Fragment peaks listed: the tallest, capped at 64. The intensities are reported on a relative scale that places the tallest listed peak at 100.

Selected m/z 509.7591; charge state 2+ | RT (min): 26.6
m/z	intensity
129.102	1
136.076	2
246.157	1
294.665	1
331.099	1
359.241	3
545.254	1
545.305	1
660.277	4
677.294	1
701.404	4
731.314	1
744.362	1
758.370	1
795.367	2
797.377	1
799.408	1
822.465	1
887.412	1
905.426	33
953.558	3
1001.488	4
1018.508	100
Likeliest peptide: MADRGEARL
Estimated probability: 90%
Mods: none | Formula: C40H71N15O14S | Monoisotopic mass: 1017.5026 Da | Mass error: +1.1 ppm | Matched intensity: 68% | Backbone bonds with an ion: 5 of 8 | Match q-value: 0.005 | Measured neutral mass: 1017.504 Da | Residues the ladder does not order: M1-D3, G5-E6
Marked peaks: 359.24 [y3]; 545.31 [y5]; 660.28 [b6]; 701.40 [y6]; 731.31 [b7]; 799.41 [y7-NH3]; 887.41 [b8]; 1018.51 [parent]

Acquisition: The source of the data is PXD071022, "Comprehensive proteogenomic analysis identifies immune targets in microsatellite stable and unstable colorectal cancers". Material from Homo sapiens was analysed. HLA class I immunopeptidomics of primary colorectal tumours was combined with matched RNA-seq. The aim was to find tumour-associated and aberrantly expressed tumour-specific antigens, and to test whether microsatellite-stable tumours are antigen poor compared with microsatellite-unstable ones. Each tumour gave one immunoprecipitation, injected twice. Sample details: material: primary tumor tissue (rectum); clinical group: rectum adenocarcinoma; extract: HLA class I peptides (W6/32 immunoprecipitation). No protease was added before measurement. Instrument: Orbitrap Ascend.